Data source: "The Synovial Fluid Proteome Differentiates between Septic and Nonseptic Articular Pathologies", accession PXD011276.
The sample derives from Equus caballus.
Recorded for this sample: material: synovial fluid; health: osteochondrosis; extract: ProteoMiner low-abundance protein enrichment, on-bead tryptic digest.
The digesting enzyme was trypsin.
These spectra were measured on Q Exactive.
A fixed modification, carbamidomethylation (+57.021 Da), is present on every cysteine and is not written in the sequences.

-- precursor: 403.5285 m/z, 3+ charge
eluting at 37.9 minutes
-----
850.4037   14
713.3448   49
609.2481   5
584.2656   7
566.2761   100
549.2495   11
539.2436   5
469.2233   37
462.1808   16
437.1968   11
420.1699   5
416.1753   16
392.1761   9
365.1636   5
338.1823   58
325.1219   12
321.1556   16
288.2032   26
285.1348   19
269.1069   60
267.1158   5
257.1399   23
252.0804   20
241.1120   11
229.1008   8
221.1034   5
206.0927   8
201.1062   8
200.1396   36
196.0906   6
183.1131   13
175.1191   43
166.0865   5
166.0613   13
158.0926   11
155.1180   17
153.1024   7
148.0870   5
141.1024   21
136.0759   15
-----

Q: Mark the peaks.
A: 175.1191 y1 +R | 338.1823 y2 +Y | 469.2233 y3 +M | 566.2761 y4 +P | 713.3448 y5 +F | 850.4037 y6 +H | 158.0926 y1-NH3 | 321.1556 y2-NH3 | 549.2495 y4-NH3 | 200.1396 a2 | 201.1062 internal-PM-CO | 229.1008 internal-PM | 241.1120 internal-MH-CO | 257.1399 internal-HF-CO | 269.1069 internal-MH | 285.1348 internal-HF | 416.1753 internal-MHF | 136.0759 immonium Y

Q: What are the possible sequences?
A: NIMHFPMYR
Conf.: 99%

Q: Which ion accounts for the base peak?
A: m/z 566.2761 is y4: the last 4 residues (PMYR), charge 1+.

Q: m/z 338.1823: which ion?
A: m/z 338.1823 represents y2, namely the last 2 residues (YR), charge 1+.

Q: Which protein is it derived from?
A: Clusterin (CLU, Q29482), residues 228 to 236.